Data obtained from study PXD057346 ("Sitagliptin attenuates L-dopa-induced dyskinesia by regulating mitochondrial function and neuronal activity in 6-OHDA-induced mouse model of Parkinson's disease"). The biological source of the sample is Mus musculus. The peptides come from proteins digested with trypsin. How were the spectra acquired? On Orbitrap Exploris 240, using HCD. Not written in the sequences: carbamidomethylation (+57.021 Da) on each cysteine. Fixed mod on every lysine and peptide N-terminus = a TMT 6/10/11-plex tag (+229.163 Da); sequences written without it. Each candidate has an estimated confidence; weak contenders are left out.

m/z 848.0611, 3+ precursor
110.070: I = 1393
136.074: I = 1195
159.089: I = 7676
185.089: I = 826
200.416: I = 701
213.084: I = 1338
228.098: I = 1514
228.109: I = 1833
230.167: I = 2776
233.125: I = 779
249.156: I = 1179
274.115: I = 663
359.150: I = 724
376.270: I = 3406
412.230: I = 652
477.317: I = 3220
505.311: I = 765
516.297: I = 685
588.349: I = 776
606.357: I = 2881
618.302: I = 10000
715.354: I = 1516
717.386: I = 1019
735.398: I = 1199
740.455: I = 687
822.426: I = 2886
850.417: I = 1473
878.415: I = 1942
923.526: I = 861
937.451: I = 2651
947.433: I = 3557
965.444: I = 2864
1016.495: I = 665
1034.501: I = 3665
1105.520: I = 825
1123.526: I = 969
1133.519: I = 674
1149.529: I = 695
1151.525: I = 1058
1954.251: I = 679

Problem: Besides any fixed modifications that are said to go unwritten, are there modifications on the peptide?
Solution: Reportable modification: yes; deamidation on Q15.

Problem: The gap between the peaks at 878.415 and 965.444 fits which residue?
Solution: Observed difference: 87.029. Matching residue: serine (S). Residue mass: 87.032.

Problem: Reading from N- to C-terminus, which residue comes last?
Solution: Lysine, symbol K.

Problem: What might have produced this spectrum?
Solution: ICDPYSWLEDPDSEQ(+0.98)TK, probability 0.99

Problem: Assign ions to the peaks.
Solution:
136.074,immonium Y
159.089,immonium W
185.089,internal-DP-CO
213.084,internal-DP
230.167,tag ion
274.115,internal-SW
376.270,y(1)+
477.317,y(2)+
588.349,y(3)-H2O+
606.357,y(3)+
618.302,b(3)+
715.354,b(4)+
717.386,y(4)-H2O+
735.398,y(4)+
822.426,y(5)+
850.417,a(5)+
878.415,b(5)+
937.451,y(6)+
947.433,b(6)-H2O+
965.444,b(6)+
1016.495,y(7)-H2O+
1034.501,y(7)+
1123.526,a(7)+
1133.519,b(7)-H2O+
1149.529,y(8)+
1151.525,b(7)+

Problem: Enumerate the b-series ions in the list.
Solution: b3, b4, b5, b6 and b7.

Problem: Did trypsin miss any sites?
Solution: Missed cleavages: none.

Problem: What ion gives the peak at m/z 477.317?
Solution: Peak at m/z 477.317, assigned y(2)+: the last 2 residues (TK), charge 1+.